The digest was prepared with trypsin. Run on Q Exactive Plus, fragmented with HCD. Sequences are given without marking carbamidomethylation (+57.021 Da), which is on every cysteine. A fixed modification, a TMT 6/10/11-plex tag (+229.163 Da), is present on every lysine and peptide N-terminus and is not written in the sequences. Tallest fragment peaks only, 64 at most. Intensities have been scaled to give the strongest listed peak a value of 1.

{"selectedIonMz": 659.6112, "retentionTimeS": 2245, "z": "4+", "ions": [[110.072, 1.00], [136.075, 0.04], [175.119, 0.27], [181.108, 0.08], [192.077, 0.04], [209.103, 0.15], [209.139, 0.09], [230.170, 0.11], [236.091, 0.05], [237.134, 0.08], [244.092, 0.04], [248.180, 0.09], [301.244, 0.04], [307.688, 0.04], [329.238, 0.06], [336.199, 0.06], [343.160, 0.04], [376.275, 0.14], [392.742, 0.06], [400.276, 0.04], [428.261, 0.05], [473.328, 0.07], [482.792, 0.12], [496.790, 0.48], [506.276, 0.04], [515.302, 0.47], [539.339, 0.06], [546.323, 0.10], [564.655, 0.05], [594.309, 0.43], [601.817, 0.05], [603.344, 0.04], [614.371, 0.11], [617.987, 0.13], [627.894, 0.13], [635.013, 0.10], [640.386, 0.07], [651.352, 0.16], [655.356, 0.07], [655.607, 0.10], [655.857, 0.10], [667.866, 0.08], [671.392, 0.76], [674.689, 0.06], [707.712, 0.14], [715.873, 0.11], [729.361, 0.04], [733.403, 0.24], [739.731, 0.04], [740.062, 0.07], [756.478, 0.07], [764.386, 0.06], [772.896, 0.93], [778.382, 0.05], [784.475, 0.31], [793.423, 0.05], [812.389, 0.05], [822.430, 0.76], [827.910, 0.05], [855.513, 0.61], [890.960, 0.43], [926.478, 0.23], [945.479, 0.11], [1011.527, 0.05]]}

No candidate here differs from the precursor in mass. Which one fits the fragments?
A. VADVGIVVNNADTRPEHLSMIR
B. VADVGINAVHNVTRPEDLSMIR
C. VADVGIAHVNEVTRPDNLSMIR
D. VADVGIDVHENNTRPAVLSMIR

Option C: VADVGIAHVNEVTRPDNLSMIR.

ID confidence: 99%
Identified fragments: 175.119: y1+ | 506.276: y4+ | 733.403: y6+ | 945.479: y8+ | 601.817: y10++ | 651.352: y11++ | 715.873: y12++ | 772.896: y13++ | 822.430: y14++ | 890.960: y15++ | 594.309: y15+++ | 926.478: y16++ | 617.987: y16+++ | 1011.527: y18++ | 674.689: y18+++ | 707.712: y19+++ | 329.238: b1+ | 400.276: b2+ | 515.302: b3+ | 614.371: b4+ | 671.392: b5+ | 784.475: b6+ | 855.513: b7+ | 496.790: b8++ | 546.323: b9++ | 603.344: b10++ | 667.866: b11++ | 635.013: b16+++ | 739.731: b19+++ | 764.386: y13-NH3++ | 301.244: a1+ | 756.478: a6+ | 655.356: prec-NH3++++ | 181.108: internal-AH-CO | 209.103: internal-AH | 209.139: internal-HV-CO | 237.134: internal-HV | 244.092: internal-NE | 343.160: internal-VNE | 110.072: imm H | 230.170: intact tag | 655.607: prec-NH3++++ 13C | 655.857: prec-NH3++++ 13C2 | 740.062: b19+++ 13C